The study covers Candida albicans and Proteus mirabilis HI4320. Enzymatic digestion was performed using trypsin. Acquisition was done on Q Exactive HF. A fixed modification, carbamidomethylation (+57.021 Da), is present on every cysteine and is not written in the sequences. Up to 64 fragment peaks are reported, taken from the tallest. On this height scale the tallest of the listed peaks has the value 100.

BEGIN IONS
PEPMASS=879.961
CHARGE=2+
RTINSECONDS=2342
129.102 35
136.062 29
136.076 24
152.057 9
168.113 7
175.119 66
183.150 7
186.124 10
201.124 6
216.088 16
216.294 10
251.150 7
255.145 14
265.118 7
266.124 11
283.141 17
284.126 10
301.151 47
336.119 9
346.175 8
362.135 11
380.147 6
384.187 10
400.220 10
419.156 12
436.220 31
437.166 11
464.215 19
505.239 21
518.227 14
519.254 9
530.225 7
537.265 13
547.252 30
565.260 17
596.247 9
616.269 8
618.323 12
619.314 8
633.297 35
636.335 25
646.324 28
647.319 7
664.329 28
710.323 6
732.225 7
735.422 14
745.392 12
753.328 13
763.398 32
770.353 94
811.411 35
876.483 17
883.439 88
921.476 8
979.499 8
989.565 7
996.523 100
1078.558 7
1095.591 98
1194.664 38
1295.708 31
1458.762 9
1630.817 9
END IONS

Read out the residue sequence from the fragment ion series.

Precursor m/z 879.961 at 2+ works out to 1757.907 Da neutral mass.

y ions read from the C-terminal end; the starting point is water plus a proton (19.018):
y1 175.119: +156.101 = R
y 505.239: +330.120 = an open gap
y 633.297: +128.058 = Q
y 770.353: +137.056 = H
y 883.439: +113.086 = L/I
y 996.523: +113.084 = L/I
y 1095.591: +99.068 = V
y 1194.664: +99.073 = V
y 1295.708: +101.044 = T
y 1458.762: +163.054 = Y
y 1630.817: +172.055 = perhaps D + G (order unknown)
Step from the final y ion to the whole peptide (MH+): 128.10 = K

For the b series, read from the N-terminus and start from a proton (1.007):
b2 186.124: +185.117 = perhaps G + K (order unknown)
b3 301.151: +115.027 = D
b4 464.215: +163.064 = Y
b5 565.260: +101.045 = T
b6 664.329: +99.069 = V
b7 763.398: +99.069 = V
b8 876.483: +113.085 = L/I
b9 989.565: +113.082 = L/I

Between the cleavages of b 186.124 and y 1630.817, by the precursor mass: 57.02 = G

That gives KGDYTVVLLHQ<gap 330.120>R; these steps do not settle the rest. Mass does not tell L from I, so L stands for either.

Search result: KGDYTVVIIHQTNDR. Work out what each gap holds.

TND weighs 330.118, for the gap of 330.120.
Calculated mass 1757.906 Da; observed 1757.907 Da.

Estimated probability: 0.99
Peak annotations: {"175.119": "y1", "505.239": "y4", "633.297": "y5", "770.353": "y6", "883.439": "y7", "996.523": "y8", "1095.591": "y9", "1194.664": "y10", "1295.708": "y11", "1458.762": "y12", "1630.817": "y14", "186.124": "b2", "301.151": "b3", "464.215": "b4", "565.260": "b5", "664.329": "b6", "763.398": "b7", "876.483": "b8", "989.565": "b9", "616.269": "y5-NH3", "753.328": "y6-NH3", "979.499": "y8-NH3", "1078.558": "y9-NH3", "168.113": "b2-H2O", "283.141": "b3-H2O", "284.126": "b3-NH3", "547.252": "b5-H2O", "646.324": "b6-H2O", "745.392": "b7-H2O", "436.220": "a4", "537.265": "a5", "636.335": "a6", "201.124": "internal TV", "251.150": "internal IH", "265.118": "internal YT", "266.124": "internal HQ", "336.119": "internal GDY", "362.135": "internal DYT-H2O", "380.147": "internal DYT", "437.166": "internal GDYT", "136.076": "Imm-Y"}